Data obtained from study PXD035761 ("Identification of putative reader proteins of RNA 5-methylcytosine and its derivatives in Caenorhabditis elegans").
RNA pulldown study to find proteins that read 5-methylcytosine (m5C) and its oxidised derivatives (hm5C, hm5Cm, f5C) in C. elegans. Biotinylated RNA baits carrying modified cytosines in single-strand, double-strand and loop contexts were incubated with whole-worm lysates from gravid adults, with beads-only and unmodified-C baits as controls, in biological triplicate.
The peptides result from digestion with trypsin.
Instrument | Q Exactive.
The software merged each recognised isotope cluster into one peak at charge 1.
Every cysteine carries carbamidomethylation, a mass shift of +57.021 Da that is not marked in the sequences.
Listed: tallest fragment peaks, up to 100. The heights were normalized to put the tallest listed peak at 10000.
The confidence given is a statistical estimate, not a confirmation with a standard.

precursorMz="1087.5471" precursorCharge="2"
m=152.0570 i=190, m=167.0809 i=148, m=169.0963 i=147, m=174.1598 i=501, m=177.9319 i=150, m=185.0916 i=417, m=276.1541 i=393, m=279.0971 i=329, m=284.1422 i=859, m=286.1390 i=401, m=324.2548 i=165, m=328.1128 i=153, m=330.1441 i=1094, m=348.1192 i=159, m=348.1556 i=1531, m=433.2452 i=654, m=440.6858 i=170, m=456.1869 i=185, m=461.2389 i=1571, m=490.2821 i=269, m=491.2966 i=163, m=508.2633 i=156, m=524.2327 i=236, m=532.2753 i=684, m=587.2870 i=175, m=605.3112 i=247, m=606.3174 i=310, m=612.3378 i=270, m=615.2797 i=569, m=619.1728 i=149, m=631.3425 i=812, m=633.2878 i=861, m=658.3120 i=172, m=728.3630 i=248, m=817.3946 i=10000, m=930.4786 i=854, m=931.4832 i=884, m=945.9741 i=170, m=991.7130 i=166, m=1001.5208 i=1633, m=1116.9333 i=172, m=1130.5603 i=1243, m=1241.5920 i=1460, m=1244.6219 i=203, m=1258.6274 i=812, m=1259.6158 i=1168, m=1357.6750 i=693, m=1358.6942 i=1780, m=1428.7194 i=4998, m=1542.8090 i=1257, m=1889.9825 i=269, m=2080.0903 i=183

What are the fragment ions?
int PS-H2O = 167.0809, int PS = 185.0916, y2 = 276.1541, b3 = 286.1390, int PDD = 328.1128, int PSY-H2O = 330.1441, int PSY = 348.1556, int IPSY = 461.2389, y4 = 490.2821, int PSYIA = 532.2753, y5 = 605.3112, b6-H2O = 615.2797, int PSYIAV = 631.3425, b6 = 633.2878, b7-H2O = 728.3630, b8 = 817.3946, y8 = 930.4786, y8 iso1 = 931.4832, y9 = 1001.5208, y10 = 1130.5603, y11-NH3 = 1241.5920, b12 = 1244.6219, y11 = 1258.6274, b13 = 1357.6750, y13 = 1428.7194

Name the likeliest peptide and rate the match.
GDIPSYIAVQEALPDDTIEK - 99%